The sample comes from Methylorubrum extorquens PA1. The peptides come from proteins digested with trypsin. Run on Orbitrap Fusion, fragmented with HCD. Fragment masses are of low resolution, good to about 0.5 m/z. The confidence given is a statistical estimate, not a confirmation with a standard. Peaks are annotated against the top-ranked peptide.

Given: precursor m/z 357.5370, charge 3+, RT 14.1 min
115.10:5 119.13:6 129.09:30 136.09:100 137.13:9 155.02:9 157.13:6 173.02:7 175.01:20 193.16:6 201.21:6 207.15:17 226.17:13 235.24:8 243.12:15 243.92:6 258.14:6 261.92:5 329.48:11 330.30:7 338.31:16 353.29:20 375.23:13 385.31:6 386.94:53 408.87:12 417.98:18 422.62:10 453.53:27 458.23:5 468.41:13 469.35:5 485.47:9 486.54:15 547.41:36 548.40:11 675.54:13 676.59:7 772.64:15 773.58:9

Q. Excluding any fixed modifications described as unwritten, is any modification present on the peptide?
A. The answer is no.

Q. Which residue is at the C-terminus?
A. Arginine, written R.

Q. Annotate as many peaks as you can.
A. 129.09 [a2]; 175.01 [y1]; 226.17 [y6(3+)]; 329.48 [y6-H2O(2+)]; 338.31 [y6(2+)]; 375.23 [y3]; 386.94 [y7(2+)]; 422.62 [y8(2+)]; 458.23 [y9(2+)]; 486.54 [y10(2+)]; 547.41 [y5]; 548.40 [y5 M+1]; 675.54 [y6]; 676.59 [y6 M+1]; 772.64 [y7]; 773.58 [y7 M+1]

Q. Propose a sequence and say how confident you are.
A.
- VGAAPKGDLSR - secure, 99%

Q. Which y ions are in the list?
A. y1, y3, y5, y6, y7, y8, y9 and y10.

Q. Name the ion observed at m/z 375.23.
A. Peak m/z 375.23 -> y3: the last 3 residues (LSR), charge 1+.